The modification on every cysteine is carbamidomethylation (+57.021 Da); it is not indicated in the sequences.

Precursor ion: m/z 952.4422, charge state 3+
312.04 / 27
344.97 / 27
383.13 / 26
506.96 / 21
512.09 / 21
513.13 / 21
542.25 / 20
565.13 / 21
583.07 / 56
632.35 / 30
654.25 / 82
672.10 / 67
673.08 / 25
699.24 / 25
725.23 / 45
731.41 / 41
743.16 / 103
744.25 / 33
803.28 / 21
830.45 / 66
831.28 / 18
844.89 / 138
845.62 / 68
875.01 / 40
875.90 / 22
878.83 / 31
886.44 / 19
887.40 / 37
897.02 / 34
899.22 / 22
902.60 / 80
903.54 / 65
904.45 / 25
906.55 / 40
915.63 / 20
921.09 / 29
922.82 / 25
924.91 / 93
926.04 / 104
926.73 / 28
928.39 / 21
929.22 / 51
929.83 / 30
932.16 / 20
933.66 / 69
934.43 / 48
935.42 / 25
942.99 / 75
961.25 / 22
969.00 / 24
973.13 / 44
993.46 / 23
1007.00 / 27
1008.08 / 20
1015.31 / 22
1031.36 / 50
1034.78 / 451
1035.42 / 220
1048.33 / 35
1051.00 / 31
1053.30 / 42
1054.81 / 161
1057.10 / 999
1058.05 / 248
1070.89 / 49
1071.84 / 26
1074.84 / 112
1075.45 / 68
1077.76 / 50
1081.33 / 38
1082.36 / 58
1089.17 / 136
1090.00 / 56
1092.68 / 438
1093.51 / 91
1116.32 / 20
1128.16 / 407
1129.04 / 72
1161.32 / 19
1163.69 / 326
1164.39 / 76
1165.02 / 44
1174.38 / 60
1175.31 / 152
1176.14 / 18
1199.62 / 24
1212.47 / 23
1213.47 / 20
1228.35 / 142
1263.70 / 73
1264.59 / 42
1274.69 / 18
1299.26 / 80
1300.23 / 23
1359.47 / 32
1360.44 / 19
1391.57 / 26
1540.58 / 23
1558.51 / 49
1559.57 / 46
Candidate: EEAAEAAAPASQN(+0.98)GDDLENLEDPEKLK [about even]; alternatively EEAAEAAAPASQNGDDLEN(+0.98)LEDPEKLK [less likely]; alternatively EEAAEAAAPASQ(+0.98)NGDDLENLEDPEKLK [less likely]
Marked peaks (first sequence):
383.13	b4-H2O
654.25	b7-H2O
743.16	b8
744.25	b8 isotope
973.13	y17++
1054.81	b21-H2O++
1057.10	y19++
1092.68	y20++
1128.16	y21++
1163.69	y22++
1228.35	y23++
1263.70	y24++
1299.26	y25++

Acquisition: Digestion protease: trypsin. Acquired with CID fragmentation. Fragment m/z values are accurate only to about 0.5.